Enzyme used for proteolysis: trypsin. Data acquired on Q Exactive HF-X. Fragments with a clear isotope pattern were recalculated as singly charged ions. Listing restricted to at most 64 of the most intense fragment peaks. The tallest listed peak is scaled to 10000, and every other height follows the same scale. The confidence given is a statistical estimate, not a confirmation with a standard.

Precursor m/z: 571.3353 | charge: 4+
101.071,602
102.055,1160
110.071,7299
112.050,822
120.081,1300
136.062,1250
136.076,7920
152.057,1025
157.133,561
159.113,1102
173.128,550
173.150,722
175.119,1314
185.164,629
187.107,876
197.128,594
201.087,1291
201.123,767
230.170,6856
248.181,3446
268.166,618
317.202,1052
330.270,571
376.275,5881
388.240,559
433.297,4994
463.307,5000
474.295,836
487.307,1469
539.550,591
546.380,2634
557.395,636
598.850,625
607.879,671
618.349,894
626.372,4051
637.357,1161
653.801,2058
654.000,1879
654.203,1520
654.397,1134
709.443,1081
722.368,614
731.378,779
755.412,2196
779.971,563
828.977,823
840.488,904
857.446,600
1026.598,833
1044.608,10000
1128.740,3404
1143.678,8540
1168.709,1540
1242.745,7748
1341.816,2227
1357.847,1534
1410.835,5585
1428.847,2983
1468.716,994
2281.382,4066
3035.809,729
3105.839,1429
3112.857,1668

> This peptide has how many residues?
The peptide has 15 residues.

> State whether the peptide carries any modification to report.
Yes, specifically a TMT 6/10/11-plex tag on the N-terminus, a TMT 6/10/11-plex tag on K5 and a TMT 6/10/11-plex tag on K15.

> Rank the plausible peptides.
(tmt)-SPGTK(tmt)DVVVSVEYSK(tmt)
Match confidence: 99%

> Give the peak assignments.
y1 +K(tmt) at 376.275 | y2 +S at 463.307 | y3 +Y at 626.372 | y4 +E at 755.412 | b1 +(tmt)-S at 317.202 | b6 at 1044.608 | b7 +V at 1143.678 | b8 +V at 1242.745 | b9 +V at 1341.816 | b10 +S at 1428.847 | b12^2 +VE at 828.977 | b6-18 at 1026.598 | b10-18 at 1410.835 | VS-28 internal at 159.113 | VS internal at 187.107 | imm. E at 102.055 | imm. Y at 136.076 | whole tag at 230.170